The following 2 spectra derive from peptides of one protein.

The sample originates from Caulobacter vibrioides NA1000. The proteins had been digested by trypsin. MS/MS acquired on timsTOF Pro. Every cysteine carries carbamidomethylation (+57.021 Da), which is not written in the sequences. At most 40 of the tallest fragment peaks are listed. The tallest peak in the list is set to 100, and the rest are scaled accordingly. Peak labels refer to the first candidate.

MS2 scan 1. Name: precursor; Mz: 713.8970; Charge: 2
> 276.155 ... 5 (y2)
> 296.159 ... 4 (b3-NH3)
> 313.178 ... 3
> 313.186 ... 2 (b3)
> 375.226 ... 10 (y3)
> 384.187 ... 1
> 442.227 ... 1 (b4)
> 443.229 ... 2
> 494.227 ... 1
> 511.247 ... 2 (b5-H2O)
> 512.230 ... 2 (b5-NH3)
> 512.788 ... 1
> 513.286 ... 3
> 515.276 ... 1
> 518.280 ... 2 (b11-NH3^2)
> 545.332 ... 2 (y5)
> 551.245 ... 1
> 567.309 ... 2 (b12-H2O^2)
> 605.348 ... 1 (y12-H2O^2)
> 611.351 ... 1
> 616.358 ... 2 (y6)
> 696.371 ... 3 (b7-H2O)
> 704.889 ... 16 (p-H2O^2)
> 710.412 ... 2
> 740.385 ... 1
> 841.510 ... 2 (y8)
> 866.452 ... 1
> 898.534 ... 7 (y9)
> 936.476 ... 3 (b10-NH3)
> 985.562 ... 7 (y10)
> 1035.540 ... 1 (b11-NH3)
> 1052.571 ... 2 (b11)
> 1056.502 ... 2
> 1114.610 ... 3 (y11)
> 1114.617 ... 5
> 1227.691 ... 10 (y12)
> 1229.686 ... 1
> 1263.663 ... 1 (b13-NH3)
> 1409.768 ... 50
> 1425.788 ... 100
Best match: QALESGKPAAVVEK
Chance of being right: 0.99

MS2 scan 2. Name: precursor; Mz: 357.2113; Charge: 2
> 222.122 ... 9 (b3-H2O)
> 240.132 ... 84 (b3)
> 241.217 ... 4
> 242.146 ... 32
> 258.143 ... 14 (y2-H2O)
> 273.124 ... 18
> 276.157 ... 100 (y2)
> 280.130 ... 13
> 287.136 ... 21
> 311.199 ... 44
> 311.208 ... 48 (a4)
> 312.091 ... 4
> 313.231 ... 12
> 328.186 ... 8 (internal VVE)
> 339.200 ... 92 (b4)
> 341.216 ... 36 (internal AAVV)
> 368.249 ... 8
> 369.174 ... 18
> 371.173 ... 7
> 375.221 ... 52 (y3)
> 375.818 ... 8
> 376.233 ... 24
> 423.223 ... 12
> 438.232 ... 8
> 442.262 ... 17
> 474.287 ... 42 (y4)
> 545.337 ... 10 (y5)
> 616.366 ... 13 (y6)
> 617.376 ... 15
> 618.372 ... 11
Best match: PAAVVEK
Chance of being right: 0.98

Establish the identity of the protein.
Elongation factor Ts (tsf, B8GWS2).

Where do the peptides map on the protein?
QALESGKPAAVVEK (224-237), PAAVVEK (231-237).

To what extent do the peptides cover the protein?
Residues covered: 14; residues in the protein: 312; coverage: 4%.